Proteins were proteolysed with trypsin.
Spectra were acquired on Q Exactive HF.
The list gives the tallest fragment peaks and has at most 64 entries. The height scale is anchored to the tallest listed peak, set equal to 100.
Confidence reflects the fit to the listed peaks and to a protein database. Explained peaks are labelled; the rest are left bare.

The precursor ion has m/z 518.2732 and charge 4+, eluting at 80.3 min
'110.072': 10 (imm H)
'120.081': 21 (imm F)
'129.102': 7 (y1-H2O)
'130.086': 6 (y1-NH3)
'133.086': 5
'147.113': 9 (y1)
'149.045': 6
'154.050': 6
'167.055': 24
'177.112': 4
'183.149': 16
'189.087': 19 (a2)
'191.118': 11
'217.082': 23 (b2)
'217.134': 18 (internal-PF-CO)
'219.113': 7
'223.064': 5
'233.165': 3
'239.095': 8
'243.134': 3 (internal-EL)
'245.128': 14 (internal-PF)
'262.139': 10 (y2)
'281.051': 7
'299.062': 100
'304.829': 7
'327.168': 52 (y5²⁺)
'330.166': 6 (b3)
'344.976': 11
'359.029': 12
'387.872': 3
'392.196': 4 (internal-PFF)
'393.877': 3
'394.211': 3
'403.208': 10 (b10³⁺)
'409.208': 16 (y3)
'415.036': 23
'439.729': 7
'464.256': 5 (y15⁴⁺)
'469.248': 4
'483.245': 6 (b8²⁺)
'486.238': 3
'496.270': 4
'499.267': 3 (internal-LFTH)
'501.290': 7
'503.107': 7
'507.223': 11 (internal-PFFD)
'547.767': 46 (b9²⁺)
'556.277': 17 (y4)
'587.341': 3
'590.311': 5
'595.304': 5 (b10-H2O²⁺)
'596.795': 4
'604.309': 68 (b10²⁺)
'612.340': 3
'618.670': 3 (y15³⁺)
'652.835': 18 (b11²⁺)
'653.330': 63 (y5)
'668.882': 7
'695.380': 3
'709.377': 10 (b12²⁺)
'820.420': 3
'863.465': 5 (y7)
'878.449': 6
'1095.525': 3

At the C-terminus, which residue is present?
Lysine (K)

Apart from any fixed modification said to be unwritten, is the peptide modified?
None to report.

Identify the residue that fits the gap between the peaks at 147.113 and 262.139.
That is a gap of 115.026, so it matches aspartate (D) (residue mass 115.027).

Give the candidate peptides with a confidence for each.
SELFTHLHELPIPFFDK, 99%